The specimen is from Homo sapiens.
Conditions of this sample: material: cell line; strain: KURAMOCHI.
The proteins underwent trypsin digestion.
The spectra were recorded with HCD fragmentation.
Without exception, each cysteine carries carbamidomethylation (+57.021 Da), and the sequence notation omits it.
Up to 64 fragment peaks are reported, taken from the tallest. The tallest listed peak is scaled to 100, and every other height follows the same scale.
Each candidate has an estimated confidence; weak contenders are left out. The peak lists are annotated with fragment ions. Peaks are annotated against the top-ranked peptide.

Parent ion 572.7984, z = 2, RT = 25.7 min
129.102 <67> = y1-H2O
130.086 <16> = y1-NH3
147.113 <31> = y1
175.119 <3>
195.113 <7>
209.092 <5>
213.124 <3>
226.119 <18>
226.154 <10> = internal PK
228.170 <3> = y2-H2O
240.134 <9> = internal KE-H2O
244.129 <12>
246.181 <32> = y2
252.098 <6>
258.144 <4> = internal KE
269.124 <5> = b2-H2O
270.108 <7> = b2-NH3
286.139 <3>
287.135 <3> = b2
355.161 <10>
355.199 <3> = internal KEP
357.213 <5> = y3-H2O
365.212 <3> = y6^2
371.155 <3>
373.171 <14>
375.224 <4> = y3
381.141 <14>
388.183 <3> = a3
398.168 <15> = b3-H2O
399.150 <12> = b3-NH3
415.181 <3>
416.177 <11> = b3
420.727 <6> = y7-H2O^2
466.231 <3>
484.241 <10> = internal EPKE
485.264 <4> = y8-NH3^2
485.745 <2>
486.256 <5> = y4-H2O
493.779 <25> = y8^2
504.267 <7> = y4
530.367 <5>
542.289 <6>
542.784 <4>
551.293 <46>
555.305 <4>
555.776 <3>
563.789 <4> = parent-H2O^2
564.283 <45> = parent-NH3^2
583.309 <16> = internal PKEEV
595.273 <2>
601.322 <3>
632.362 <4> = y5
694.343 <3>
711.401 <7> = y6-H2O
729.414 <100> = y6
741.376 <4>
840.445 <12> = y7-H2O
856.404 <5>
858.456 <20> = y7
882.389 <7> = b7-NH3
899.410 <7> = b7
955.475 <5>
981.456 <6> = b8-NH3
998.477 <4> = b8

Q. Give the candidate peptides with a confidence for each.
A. [+43.0058]-DKEPKEEVK
P(correct): 99%